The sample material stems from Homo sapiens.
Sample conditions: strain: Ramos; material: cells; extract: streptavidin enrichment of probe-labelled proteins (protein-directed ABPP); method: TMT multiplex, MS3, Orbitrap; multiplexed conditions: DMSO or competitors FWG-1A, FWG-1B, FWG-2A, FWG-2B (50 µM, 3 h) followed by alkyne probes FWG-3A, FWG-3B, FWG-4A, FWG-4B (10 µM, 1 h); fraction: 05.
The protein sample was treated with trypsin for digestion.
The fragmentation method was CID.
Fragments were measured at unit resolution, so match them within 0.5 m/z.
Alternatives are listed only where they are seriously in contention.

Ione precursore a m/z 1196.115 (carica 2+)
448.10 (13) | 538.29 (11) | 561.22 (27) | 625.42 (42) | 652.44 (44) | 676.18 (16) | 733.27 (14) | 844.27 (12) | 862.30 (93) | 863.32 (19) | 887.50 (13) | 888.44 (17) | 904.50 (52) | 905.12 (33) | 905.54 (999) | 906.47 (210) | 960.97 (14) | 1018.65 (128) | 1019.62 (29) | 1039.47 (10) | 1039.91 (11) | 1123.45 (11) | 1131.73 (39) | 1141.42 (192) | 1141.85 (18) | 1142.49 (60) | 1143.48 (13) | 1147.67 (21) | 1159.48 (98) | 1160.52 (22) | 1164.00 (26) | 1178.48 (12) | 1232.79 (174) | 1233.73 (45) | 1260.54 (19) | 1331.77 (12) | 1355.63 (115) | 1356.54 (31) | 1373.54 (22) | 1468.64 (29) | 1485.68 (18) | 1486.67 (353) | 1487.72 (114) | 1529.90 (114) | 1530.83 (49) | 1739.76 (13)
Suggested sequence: (ac)-M(ox)EELDGEPTVTLIPGVNSK(tmtpro) 0.99
Molecular formula: C97[13C]7H172N22[15N]2O37S
Calculated monoisotopic mass: 2390.2211 Da
Explained intensity: 88%
Bonds covered: 9 of 18
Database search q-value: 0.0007
Measured neutral mass: 2390.215 Da
Stretches of unproven order: M1-E3, D5-G6, P8-V10, P14-V16, N17-K19
Explained peaks: {"652.44": "y3", "905.54": "y6", "1018.65": "y7", "1131.73": "y8", "1232.79": "y9", "1529.90": "y12", "448.10": "b3", "561.22": "b4", "733.27": "b6", "862.30": "b7", "1159.48": "b10", "1260.54": "b11", "1373.54": "b12", "1486.67": "b13", "844.27": "b7-H2O", "1141.42": "b10-H2O", "1355.63": "b12-H2O", "1468.64": "b13-H2O", "863.32": "b7 13C", "906.47": "y6 13C", "1019.62": "y7 13C", "1160.52": "b10 13C", "1233.73": "y9 13C", "1356.54": "b12-H2O 13C", "1487.72": "b13 13C", "1530.83": "y12 13C"}